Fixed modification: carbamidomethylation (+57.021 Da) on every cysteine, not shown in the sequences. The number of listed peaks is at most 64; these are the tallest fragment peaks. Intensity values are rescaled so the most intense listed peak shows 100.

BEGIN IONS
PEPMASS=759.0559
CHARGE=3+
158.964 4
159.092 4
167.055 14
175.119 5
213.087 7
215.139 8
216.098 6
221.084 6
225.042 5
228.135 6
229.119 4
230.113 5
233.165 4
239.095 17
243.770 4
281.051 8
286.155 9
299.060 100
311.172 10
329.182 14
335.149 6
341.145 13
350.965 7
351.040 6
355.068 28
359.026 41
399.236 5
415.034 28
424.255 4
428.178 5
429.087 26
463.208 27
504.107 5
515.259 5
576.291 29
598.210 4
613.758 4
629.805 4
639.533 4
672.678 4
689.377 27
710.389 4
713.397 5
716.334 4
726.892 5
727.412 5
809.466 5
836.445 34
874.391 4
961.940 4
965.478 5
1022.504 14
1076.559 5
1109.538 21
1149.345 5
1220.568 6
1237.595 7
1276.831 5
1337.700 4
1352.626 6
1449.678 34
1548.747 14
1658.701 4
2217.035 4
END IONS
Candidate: INTLWVVPDQSGEFLIQCR (prob. 0.99)
Elemental formula: C102H159N27O30S | Theoretical neutral mass: 2274.1467 Da | Precursor error: -0.4 ppm | Cleavages seen: 15 of 18 | Source protein: Putative heme-copper oxidase subunit II (coxB, A0A060HPG5) | Position in protein: 102-120 | Taxon: Nitrososphaera viennensis | Order not shown by the fragments: I1-N2, L4-V6
Ion assignments:
  159.092 W immonium
  175.119 y1
  213.087 PD internal
  215.139 TL internal
  216.098 NT internal
  228.135 b2
  286.155 WV internal
  311.172 b3-H2O
  329.182 b3
  335.149 y2
  341.145 PDQ internal
  399.236 LWV internal
  424.255 b4-H2O
  428.178 PDQS internal
  463.208 y3
  515.259 NTLW internal
  576.291 y4
  689.377 y5
  710.389 b6-NH3
  716.334 y12-H2O++
  727.412 b6
  836.445 y6
  965.478 y7
  1022.504 y8
  1109.538 y9
  1220.568 y10-NH3
  1237.595 y10
  1352.626 y11
  1449.678 y12
  1548.747 y13

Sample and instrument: The sample was taken from Nitrososphaera viennensis EN76. Experimental condition: strain: EN76; material: membrane fraction; medium: freshwater medium with ammonium chloride and pyruvate; setting: continuous bioreactor culture; extract: n-dodecyl-beta-D-maltoside solubilised membrane proteins, gel bands. Proteins were subjected to digestion with trypsin. Spectra from Q Exactive HF. Where isotope peaks gave a fragment's charge, it was converted to its singly charged m/z.